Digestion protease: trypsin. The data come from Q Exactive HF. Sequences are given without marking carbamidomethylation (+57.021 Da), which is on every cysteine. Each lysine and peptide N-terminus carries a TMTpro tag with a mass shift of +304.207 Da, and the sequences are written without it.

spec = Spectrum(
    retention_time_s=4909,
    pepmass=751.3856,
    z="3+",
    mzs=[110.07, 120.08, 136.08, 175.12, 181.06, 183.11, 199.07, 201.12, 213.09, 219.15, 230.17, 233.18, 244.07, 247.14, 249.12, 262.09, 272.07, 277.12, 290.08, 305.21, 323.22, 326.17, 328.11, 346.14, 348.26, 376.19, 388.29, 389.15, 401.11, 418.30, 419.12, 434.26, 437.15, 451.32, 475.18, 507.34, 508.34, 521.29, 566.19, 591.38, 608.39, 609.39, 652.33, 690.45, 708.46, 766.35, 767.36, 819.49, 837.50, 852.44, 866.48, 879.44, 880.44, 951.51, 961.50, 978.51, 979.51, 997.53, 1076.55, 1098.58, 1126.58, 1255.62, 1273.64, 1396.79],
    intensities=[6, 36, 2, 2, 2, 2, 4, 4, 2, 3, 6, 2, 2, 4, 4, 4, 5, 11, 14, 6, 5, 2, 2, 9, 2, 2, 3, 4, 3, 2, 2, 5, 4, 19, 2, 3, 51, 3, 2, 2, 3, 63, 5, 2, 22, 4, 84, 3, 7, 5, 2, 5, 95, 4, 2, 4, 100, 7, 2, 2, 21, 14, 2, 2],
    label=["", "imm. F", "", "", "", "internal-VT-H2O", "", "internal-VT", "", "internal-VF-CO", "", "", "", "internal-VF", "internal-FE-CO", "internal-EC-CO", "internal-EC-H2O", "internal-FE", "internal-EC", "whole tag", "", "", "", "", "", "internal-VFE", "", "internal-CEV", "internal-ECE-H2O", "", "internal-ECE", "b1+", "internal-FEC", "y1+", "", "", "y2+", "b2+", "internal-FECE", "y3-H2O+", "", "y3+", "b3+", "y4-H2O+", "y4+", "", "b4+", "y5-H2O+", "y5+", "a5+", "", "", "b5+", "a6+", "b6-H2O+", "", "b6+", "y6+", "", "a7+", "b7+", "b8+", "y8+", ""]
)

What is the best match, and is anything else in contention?
ESMDIVFECEVTGK (prob. 99%)